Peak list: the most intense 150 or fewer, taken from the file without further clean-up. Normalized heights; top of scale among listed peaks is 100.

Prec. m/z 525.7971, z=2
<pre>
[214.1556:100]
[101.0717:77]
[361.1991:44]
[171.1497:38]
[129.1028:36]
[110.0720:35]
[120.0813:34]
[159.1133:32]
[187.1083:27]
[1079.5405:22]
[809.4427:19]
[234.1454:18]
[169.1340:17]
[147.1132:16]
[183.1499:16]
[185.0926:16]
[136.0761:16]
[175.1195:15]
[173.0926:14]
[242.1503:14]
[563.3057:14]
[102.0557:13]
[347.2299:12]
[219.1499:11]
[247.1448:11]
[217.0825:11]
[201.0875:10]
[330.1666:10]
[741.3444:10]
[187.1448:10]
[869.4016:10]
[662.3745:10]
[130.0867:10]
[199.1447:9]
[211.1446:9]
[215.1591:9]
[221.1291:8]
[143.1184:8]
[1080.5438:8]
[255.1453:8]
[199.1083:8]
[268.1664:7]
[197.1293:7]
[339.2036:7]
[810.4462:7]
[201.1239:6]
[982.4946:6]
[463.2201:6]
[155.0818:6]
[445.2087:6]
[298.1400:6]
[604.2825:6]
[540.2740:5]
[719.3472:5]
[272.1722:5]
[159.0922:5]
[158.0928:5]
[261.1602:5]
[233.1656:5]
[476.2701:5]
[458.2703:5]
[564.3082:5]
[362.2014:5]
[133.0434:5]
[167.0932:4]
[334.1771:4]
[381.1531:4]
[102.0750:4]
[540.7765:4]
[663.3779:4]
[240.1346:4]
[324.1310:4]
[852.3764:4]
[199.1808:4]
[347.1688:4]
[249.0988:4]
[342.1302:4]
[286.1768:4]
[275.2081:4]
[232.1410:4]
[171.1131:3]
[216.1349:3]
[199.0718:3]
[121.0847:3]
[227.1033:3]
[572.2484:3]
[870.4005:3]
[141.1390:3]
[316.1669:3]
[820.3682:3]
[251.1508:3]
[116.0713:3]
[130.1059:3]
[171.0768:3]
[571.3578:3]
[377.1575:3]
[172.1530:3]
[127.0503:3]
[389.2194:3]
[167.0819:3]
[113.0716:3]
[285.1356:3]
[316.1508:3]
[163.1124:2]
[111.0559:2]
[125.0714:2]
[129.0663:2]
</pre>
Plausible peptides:
#1 [Carbamidomethyl]-ALFVSELSK | high, 90%
Mods: carbamidomethylation on the N-terminus
Formula: C48H79N11O15
Calculated monoisotopic mass: 1049.5757 Da
Precursor mass error: +3.7 ppm
Explained intensity: 42%
Backbone bonds with an ion: 8 of 8
Order not fixed by the main ion series: none
Annotation: {"101.0717": "a1", "102.0557": "Imm-E", "102.0750": "a1 13C", "120.0813": "Imm-F", "121.0847": "Imm-F 13C", "129.0663": "b1", "129.1028": "y1-H2O", "130.0867": "y1-NH3", "130.1059": "y1-H2O 13C", "147.1132": "y1", "214.1556": "a2", "215.1591": "a2 13C", "216.1349": "y2-H2O", "234.1454": "y2", "242.1503": "b2", "298.1400": "internal VSE-H2O", "316.1508": "internal VSE", "316.1669": "internal FVS-H2O", "330.1666": "internal SEL", "334.1771": "internal FVS", "347.2299": "y3", "389.2194": "b3", "463.2201": "internal FVSE", "476.2701": "y4", "563.3057": "y5", "564.3082": "y5 13C", "662.3745": "y6", "663.3779": "y6 13C", "809.4427": "y7", "810.4462": "y7 13C"}

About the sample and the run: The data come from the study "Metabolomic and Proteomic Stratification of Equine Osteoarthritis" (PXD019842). Sampled organism(s): Equus caballus. Protein cleavage by trypsin. Acquired on Q Exactive.